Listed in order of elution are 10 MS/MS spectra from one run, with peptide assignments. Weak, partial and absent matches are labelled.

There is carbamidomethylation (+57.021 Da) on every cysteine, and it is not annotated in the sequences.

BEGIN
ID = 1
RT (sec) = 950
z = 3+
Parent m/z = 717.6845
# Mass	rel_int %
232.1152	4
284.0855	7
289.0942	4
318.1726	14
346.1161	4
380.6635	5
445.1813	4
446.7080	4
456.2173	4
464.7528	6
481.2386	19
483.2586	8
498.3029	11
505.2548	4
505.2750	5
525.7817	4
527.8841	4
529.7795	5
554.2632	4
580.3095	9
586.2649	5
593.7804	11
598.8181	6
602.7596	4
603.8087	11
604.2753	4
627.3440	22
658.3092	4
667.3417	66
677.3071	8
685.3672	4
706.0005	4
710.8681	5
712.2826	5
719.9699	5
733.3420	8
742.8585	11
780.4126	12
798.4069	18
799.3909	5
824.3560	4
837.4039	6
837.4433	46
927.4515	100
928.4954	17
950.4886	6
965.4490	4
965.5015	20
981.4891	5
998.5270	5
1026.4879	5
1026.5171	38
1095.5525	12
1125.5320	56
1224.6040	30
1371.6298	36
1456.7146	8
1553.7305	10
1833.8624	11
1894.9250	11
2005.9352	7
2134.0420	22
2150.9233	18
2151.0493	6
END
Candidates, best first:
- RLDLEGNEVCQGISVYGNK [99%]
Peak labels: 289.0942 [CQ internal], 318.1726 [y3], 346.1161 [CQG internal], 445.1813 [VCQG internal], 481.2386 [y4], 483.2586 [y9^2], 498.3029 [b4], 505.2548 [b9-NH3^2], 554.2632 [y10-H2O^2], 580.3095 [y5], 593.7804 [b10^2], 627.3440 [b5], 667.3417 [y6], 677.3071 [b12-H2O^2], 742.8585 [b13^2], 798.4069 [b7], 837.4433 [y8], 927.4515 [b8], 965.5015 [y9], 998.5270 [a9], 1026.5171 [b9], 1125.5320 [y10], 1224.6040 [y11], 1371.6298 [b12], 1553.7305 [b14-H2O], 1833.8624 [b16], 2151.0493 [precursor]

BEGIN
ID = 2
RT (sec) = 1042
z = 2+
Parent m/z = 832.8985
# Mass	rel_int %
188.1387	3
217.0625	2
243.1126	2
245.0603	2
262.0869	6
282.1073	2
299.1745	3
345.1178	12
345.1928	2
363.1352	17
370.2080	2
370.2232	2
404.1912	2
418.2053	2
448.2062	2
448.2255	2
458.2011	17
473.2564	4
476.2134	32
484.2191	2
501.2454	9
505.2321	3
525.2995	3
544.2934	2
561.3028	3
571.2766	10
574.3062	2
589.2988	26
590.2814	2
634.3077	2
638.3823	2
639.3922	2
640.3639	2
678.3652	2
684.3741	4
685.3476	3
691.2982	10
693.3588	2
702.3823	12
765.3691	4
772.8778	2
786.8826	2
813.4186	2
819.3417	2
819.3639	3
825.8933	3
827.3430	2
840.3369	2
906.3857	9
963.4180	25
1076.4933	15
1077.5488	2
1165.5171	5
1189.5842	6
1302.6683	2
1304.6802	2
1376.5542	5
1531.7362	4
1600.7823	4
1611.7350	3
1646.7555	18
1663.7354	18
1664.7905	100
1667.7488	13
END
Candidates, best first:
- M(ox)NTIIIGSQWGDEGK [99%]
Peak labels: 245.0603 [b2-NH3], 262.0869 [b2], 345.1178 [b3-H2O], 363.1352 [b3], 448.2062 [y4], 448.2255 [a4], 458.2011 [b4-H2O], 476.2134 [b4], 505.2321 [y5], 525.2995 [b5-CH4SO], 561.3028 [a5], 589.2988 [b5], 638.3823 [b6-CH4SO], 684.3741 [b6-H2O], 685.3476 [b6-NH3], 691.2982 [y6], 693.3588 [y13-H2O^2], 702.3823 [b6], 819.3639 [y7], 906.3857 [y8], 963.4180 [y9], 1076.4933 [y10], 1189.5842 [y11], 1302.6683 [y12], 1664.7905 [precursor]

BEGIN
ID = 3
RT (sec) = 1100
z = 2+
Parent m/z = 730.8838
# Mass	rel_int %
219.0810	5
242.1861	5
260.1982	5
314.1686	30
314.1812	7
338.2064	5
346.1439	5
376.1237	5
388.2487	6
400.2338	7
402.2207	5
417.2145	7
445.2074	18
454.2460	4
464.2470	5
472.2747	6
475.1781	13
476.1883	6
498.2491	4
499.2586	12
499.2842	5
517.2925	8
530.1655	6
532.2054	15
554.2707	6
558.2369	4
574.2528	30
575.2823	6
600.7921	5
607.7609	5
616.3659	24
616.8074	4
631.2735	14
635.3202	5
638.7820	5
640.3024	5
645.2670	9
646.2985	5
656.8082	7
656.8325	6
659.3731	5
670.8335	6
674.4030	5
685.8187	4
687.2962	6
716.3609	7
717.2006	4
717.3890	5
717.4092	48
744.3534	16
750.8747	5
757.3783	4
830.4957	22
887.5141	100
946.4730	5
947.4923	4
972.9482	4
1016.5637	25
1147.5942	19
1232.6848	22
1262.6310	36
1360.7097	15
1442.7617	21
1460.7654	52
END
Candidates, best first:
- VVDMEGITVEQLK [99%]
Peak labels: 242.1861 [y2-H2O], 260.1982 [y2], 314.1686 [b3], 346.1439 [VDM internal], 388.2487 [y3], 417.2145 [a4], 445.2074 [b4], 499.2842 [y4-H2O], 517.2925 [y4], 574.2528 [b5], 616.3659 [y5], 631.2735 [b6], 716.3609 [a7], 717.4092 [y6], 744.3534 [b7], 830.4957 [y7], 887.5141 [y8], 1016.5637 [y9], 1147.5942 [y10], 1262.6310 [y11], 1460.7654 [precursor]

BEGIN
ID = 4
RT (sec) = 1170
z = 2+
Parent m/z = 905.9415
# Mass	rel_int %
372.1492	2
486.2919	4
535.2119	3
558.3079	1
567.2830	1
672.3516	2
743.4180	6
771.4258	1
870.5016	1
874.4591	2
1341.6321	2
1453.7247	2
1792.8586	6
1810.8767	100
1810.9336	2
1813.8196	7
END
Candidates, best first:
- ELDIAEHEMPGLMAVR [60%]
- other [40%]
Peak labels: 743.4180 [y7], 874.4591 [y8], 1453.7247 [y13], 1810.8767 [precursor]

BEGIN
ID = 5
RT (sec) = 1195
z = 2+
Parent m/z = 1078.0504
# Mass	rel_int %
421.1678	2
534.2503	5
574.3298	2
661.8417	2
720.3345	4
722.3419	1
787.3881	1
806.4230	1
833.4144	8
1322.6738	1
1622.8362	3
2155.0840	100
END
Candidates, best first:
- GYEALWLPGTDHAGIATQVR [90%]
Peak labels: 421.1678 [b4], 534.2503 [b5], 574.3298 [y5], 661.8417 [y13^2], 720.3345 [b6], 833.4144 [b7], 1322.6738 [y13], 2155.0840 [precursor]

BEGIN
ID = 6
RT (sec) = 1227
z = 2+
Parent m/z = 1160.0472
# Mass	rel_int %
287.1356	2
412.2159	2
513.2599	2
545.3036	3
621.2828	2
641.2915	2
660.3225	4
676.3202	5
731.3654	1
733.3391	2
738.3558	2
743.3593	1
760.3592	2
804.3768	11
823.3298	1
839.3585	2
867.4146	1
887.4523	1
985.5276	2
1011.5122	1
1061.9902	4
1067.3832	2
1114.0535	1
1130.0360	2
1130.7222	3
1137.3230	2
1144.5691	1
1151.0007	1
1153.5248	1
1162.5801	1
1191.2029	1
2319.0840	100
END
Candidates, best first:
- TPSAVGYQPNLAEEMADLQER [90%]
Peak labels: 513.2599 [b6], 660.3225 [y5], 676.3202 [b7], 731.3654 [y6], 804.3768 [b8]

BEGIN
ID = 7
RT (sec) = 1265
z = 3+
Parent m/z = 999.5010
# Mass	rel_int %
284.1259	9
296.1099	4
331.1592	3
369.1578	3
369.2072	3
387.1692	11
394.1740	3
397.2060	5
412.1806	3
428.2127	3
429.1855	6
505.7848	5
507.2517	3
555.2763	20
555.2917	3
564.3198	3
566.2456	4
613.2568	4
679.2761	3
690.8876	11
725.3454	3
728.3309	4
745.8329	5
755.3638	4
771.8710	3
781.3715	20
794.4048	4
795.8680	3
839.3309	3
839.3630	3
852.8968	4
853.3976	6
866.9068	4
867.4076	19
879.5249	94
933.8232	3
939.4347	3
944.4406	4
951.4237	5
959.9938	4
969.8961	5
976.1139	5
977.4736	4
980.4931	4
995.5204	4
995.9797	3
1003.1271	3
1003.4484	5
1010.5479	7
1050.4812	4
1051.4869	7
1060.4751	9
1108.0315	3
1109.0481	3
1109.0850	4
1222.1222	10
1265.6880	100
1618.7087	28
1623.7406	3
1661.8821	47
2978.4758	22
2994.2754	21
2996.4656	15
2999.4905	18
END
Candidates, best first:
- ISQPEPEPEAEQPGELPGTMPPPASLLGK [90%]
Peak labels: 387.1692 [PGTM internal], 397.2060 [PGEL internal], 412.1806 [EQPG internal], 505.7848 [y10^2], 555.2763 [b5], 781.3715 [b7], 879.5249 [y9], 959.9938 [y19^2], 995.5204 [y20^2], 1060.4751 [b10-H2O], 1265.6880 [y13], 1618.7087 [b15], 1661.8821 [y17], 2996.4656 [precursor]

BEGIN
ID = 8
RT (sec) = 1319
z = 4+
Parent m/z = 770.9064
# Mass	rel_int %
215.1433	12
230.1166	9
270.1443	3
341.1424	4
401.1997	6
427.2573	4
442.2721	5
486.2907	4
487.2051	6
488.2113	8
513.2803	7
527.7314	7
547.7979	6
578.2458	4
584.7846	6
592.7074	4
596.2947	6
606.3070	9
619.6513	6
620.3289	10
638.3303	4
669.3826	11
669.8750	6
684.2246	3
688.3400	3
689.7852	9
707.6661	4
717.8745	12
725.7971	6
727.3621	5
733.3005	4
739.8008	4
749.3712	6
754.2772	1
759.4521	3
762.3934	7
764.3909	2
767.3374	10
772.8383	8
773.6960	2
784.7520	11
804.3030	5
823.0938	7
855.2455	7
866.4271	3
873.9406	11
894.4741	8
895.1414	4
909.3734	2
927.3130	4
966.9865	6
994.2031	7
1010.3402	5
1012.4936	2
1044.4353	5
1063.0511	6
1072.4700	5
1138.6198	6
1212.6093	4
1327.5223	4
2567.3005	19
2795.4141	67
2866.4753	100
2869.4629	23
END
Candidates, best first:
- TLADITDARPLGIFGDSVTTDHISPAGAIR [60%]
- other [40%]
Peak labels: 401.1997 [b4], 619.6513 [y18^3], 669.3826 [b13^2], 2567.3005 [y25], 2795.4141 [y27], 2866.4753 [y28]

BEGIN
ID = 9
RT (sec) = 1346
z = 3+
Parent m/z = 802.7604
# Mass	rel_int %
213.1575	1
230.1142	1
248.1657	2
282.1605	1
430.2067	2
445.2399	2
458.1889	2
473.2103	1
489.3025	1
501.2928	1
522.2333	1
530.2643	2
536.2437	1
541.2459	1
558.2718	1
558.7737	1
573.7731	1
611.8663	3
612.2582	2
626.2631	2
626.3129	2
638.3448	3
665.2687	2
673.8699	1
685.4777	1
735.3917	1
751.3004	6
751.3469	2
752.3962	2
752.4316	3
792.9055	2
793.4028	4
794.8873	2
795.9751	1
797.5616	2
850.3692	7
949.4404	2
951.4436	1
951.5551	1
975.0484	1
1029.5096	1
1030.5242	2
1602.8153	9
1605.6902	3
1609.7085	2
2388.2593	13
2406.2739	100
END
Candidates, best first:
- EAQELNHTYVGTEHLLLGLIR [60%]
- other [40%]
Peak labels: 458.1889 [b4], 797.5616 [y7], 975.0484 [y17^2], 1609.7085 [b14], 2406.2739 [precursor]
Likely co-fragmented peptide: FSFSALVVSGDMEGR, 2+, precursor 801.38. Ions: 751.3004 [y7], 752.3962 [b7], 850.3692 [y8], 949.4404 [y9]

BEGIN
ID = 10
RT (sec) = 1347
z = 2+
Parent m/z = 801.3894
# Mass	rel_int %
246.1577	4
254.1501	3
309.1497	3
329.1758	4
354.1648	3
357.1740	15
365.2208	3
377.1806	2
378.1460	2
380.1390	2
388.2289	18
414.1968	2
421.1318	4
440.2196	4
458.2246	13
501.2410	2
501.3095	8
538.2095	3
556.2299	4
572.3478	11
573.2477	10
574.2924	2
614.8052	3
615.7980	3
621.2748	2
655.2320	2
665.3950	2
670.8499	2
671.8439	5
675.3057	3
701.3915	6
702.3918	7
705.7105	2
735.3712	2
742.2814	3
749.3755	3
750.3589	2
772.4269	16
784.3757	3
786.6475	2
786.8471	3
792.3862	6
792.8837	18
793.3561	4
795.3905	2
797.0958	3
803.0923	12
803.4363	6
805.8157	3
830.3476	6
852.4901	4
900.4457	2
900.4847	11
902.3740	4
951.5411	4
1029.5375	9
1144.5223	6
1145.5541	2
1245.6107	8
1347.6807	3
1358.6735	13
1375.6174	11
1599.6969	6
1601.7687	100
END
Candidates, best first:
- NELTDEQAEAIAAAR [99%]
Peak labels: 246.1577 [y2], 329.1758 [a3], 357.1740 [b3], 388.2289 [y4], 458.2246 [b4], 501.3095 [y5], 556.2299 [b5-NH3], 572.3478 [y6], 573.2477 [b5], 670.8499 [y13-H2O^2], 701.3915 [y7], 735.3712 [y14-H2O^2], 772.4269 [y8], 792.3862 [precursor-H2O^2], 792.8837 [precursor-NH3^2], 830.3476 [b7], 900.4847 [y9], 1029.5375 [y10], 1245.6107 [y12], 1358.6735 [y13], 1601.7687 [precursor]

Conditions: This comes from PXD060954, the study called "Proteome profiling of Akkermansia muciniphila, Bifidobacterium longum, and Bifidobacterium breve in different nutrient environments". The material is from Akkermansia muciniphila ATCC BAA-835. The study asks how glycans shape growth and protein expression of Akkermansia muciniphila, Bifidobacterium breve and Bifidobacterium longum in monoculture and pairwise co-culture. Cultures were grown anaerobically for 24 h in BHI base medium alone or with glucose + N-acetylglucosamine, mucin or arabinoxylan, with three biological replicates each, and analysed by label-free proteomics. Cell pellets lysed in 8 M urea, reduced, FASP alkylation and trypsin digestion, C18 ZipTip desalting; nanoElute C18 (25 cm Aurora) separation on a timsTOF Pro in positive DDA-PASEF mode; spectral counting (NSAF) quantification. Cleaved with trypsin. Measurements were performed with timsTOF Pro as the instrument.